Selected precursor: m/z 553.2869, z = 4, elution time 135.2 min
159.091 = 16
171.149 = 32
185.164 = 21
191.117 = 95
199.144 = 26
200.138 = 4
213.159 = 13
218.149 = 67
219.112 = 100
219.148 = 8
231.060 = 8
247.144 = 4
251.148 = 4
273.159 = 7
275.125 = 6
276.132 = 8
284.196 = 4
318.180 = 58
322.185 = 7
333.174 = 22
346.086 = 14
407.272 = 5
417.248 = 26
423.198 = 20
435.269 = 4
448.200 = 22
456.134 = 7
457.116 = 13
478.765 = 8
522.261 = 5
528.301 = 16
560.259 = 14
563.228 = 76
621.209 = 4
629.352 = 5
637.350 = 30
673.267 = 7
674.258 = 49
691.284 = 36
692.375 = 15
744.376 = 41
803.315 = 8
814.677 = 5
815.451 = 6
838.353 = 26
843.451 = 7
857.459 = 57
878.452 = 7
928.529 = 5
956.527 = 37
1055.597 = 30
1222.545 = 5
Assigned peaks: 218.15 [y2] | 333.17 [y3] | 448.20 [y4] | 563.23 [y5] | 691.28 [y6] | 838.35 [y7] | 1222.55 [y11] | 219.11 [b2] | 318.18 [b3] | 417.25 [b4] | 637.35 [b12 2+] | 200.14 [y2-H2O] | 673.27 [y6-H2O] | 674.26 [y6-NH3] | 815.45 [b15-H2O 2+] | 191.12 [a2] | 171.15 [int VV-CO] | 185.16 [int VI-CO] | 199.14 [int VV] | 213.16 [int VI] | 219.15 [int FV-CO] | 231.06 [int DD] | 247.14 [int FV] | 251.15 [int LH] | 275.13 [int HH] | 276.13 [int FQ] | 284.20 [int VIA] | 322.19 [int ALH] | 346.09 [int DDD] | 423.20 [int HGLD] | 435.27 [int IALH]
Peptide candidates:
  AFVVIALHHGLDVFQDDDAK, 0.99
Modifications: none
Molecular formula: C101H152N26O30
Share of listed intensity explained: 72%
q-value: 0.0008
Measured neutral mass: 2209.118 Da

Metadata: Digested with trypsin. What were the spectra measured on? Q Exactive Plus.